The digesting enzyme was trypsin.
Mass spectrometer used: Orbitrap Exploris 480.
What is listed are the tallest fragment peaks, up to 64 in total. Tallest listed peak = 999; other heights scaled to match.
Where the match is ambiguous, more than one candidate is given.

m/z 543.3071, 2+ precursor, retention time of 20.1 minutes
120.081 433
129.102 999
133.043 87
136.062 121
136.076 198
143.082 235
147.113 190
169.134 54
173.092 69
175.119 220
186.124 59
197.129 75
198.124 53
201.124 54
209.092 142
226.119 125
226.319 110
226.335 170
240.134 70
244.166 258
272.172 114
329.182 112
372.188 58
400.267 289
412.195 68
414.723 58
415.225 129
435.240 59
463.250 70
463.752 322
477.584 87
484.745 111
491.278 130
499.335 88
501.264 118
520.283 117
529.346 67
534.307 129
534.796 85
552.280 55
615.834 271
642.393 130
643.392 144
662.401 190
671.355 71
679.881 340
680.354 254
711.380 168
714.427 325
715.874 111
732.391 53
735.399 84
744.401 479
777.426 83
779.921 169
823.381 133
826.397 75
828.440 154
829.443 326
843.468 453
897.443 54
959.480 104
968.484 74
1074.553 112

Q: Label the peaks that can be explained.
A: 175.119 [y(1)]; 529.346 [y(5)]; 643.392 [y(6)]; 714.427 [y(7)]; 843.468 [y(8)]; 372.188 [b(3)]; 226.119 [b(2)-NH3]; 534.307 [prec-H2O++]; 534.796 [prec-NH3++]

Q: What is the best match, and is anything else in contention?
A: NKEANAVLAR
Assignment confidence: 0.99
Apparently also in the isolation window: AAEKRPAEDYVPRK [z=3] - 143.082 [b(2)]; 147.113 [y(1)]; 400.267 [y(3)]; 499.335 [y(4)]; 662.401 [y(5)]; 777.426 [y(6)]; 968.484 [b(9)]; 1074.553 [y(9)]